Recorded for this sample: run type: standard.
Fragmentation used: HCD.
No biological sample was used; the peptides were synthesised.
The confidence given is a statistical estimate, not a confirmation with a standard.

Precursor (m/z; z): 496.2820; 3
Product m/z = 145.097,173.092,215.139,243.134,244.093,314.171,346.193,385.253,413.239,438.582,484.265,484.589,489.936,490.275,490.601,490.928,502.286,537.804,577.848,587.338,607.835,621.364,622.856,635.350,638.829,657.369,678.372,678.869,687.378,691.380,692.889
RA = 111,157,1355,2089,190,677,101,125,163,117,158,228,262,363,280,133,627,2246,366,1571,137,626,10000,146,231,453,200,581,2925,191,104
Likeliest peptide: IEAVASSSLQGLRR [0.90]
Modifications: none; Mass error: -1.5 ppm; Residues the ladder does not order: S6-R14
Assigned peaks:
mz,ion
502.286,y9(2+)
537.804,y10(2+)
587.338,y11(2+)
622.856,y12(2+)
687.378,y13(2+)
243.134,b2
314.171,b3
413.239,b4
678.372,y13-H2O(2+)
678.869,y13-NH3(2+)
215.139,a2
490.275,p-H2O(3+)